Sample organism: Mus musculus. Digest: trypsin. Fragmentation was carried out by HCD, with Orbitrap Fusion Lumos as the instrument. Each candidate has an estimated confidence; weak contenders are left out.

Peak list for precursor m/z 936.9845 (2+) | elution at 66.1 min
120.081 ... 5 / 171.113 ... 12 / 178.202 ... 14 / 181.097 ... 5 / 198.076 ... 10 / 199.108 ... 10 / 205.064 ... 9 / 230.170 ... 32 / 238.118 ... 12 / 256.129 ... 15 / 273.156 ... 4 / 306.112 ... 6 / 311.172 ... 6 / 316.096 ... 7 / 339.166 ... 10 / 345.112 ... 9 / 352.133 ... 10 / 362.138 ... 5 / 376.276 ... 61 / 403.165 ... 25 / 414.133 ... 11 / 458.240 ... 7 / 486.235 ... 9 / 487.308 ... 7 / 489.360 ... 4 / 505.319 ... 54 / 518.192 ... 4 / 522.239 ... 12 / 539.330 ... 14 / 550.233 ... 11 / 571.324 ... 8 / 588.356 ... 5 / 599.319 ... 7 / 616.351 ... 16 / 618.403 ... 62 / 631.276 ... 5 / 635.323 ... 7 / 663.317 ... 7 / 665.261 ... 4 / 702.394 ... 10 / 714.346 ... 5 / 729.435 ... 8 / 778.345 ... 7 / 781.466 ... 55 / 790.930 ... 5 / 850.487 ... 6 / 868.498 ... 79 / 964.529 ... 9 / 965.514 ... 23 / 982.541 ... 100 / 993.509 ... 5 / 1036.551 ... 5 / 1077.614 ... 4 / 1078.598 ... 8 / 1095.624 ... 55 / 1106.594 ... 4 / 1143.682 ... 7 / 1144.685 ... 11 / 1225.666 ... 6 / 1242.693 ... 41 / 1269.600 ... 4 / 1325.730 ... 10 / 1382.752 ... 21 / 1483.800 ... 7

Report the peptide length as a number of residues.
14 residues long.

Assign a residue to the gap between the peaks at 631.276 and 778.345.
The gap equals 147.069 and corresponds to phenylalanine (F), which has a residue mass of 147.068.

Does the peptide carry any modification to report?
Yes. On the peptide: oxidation on M6 and a TMT 6/10/11-plex tag on K14.

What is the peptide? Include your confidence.
1) LDPTGM[+15.9949]FLNSYLEK[+229.1629] (prob. 95%)

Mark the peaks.
  120.081 immonium F
  171.113 PT-CO internal
  181.097 PT-H2O internal
  199.108 PT internal
  205.064 GM[+15.9949] internal
  230.170 cleaved tag
  238.118 PTG-H2O internal
  256.129 PTG internal
  306.112 TGM[+15.9949] internal
  352.133 GM[+15.9949]F internal
  376.276 y1+
  403.165 PTGM[+15.9949] internal
  487.308 y2-H2O+
  505.319 y2+
  522.239 M[+15.9949]FLN internal
  550.233 PTGM[+15.9949]F internal
  618.403 y3+
  631.276 b6+
  663.317 PTGM[+15.9949]FL internal
  714.346 b7-CH4SO+
  778.345 b7+
  781.466 y4+
  850.487 y5-H2O+
  868.498 y5+
  964.529 y6-H2O+
  965.514 y6-NH3+
  982.541 y6+
  1077.614 y7-H2O+
  1078.598 y7-NH3+
  1095.624 y7+
  1225.666 y8-NH3+
  1242.693 y8+
  1325.730 y9-CH4SO+
  1382.752 y10-CH4SO+
  1483.800 y11-CH4SO+

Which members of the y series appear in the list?
y1, y2, y3, y4, y5, y6, y7 and y8.